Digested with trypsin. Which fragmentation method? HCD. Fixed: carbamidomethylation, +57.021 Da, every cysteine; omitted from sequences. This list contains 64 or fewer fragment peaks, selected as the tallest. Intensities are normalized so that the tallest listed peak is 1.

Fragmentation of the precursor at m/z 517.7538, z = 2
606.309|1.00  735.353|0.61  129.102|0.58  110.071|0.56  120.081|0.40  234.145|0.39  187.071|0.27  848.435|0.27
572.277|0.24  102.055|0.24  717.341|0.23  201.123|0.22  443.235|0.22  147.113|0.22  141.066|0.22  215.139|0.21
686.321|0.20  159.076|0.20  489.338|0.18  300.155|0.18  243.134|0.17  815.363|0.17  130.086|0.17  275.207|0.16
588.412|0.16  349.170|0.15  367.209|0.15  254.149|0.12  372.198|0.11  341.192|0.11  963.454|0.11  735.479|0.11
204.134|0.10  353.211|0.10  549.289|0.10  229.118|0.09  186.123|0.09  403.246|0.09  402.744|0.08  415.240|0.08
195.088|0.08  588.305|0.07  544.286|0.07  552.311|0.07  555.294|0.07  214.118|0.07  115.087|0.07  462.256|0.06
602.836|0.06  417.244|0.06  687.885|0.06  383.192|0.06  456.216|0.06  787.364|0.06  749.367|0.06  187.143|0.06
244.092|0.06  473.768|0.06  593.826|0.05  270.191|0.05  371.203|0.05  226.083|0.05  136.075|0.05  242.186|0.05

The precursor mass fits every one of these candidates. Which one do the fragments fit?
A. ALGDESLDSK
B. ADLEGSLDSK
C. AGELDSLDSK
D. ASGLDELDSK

Option B: ADLEGSLDSK.

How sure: secure
Assigned peaks: y6 = 606.309, y7 = 735.353, y1-H2O = 129.102, y2 = 234.145, b2 = 187.071, y8 = 848.435, immonium E = 102.055, y7-H2O = 717.341, y1 = 147.113, a2 = 159.076, b3 = 300.155, y1-NH3 = 130.086, y3 = 349.170, y9 = 963.454, y5 = 549.289, y4 = 462.256